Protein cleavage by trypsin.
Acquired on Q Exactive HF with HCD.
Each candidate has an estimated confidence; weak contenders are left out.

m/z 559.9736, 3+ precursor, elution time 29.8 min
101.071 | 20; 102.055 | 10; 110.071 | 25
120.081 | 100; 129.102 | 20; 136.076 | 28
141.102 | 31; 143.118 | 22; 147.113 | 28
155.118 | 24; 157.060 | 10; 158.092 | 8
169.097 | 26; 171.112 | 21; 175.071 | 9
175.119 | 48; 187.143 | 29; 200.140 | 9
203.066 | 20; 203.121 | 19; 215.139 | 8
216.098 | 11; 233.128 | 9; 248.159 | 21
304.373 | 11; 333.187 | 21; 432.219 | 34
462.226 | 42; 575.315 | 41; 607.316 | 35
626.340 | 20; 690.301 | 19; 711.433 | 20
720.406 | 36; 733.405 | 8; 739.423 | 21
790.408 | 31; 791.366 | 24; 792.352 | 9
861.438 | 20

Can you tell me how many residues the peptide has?
Its length is 16 residues.

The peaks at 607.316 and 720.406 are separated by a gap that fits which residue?
They sit 113.090 apart, and that matches leucine or isoleucine (L/I) (residue mass 113.084).

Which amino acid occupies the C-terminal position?
Arginine (R)

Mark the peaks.
y1 = 175.119 | y4 = 462.226 | y5 = 575.315 | b7 = 720.406 | b6 = 607.316 | y7 = 790.408 | immonium H = 110.071 | a2 = 143.118 | y3 = 333.187 | b2 = 171.112 | immonium Q = 101.071 | y8 = 861.438 | immonium E = 102.055 | y1-17 = 158.092

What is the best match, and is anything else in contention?
  LGHELGIPASQLEASR (strong)

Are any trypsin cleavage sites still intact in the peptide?
No missed cleavages.

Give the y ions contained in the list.
y1, y3, y4, y5, y7 and y8.

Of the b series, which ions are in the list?
b2, b6 and b7.

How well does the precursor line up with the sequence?
Theoretical m/z = 559.9688, thus error = +8.6 ppm.